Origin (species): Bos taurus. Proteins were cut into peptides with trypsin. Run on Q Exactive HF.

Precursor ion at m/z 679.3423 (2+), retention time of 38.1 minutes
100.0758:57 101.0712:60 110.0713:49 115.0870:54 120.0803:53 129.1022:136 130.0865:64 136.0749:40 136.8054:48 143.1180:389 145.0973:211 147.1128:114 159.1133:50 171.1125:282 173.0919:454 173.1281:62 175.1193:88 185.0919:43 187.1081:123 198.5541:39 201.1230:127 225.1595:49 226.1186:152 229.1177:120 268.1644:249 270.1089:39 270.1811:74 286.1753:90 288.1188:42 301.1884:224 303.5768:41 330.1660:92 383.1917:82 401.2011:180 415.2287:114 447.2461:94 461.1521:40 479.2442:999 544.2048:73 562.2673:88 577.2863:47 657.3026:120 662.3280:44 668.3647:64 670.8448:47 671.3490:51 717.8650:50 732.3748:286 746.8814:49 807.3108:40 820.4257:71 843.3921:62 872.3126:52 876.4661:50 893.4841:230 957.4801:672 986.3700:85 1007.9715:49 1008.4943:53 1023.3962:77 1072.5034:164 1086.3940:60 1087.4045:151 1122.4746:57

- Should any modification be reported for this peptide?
  Modified: yes (oxidation on M9).

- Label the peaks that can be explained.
  147.1128 y(1), 301.1884 y(3), 415.2287 y(4), 562.2673 y(5), 732.3748 y(7), 957.4801 y(9), 479.2442 y(9)²⁺, 1072.5034 y(10), 173.0919 b(2), 286.1753 b(3), 401.2011 b(4), 129.1022 y(1)-H2O, 130.0865 y(1)-NH3, 187.1081 y(2)-NH3, 843.3921 y(8)-NH3, 893.4841 y(9)-CH4SO, 447.2461 y(9)-CH4SO²⁺, 268.1644 b(3)-H2O, 383.1917 b(4)-H2O, 145.0973 a(2), 143.1180 internal GL-CO, 171.1125 internal GL, 201.1230 internal LD-CO, 226.1186 internal PQ, 229.1177 internal LD, 330.1660 internal TLD, 657.3026 internal PQGLM(ox)N, 101.0712 Imm-Q

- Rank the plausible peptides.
  #1 ATLDPQGLM(ox)NPGK | confident

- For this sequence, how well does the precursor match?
  The deviation from the calculated m/z of 679.3427 is -0.5 ppm.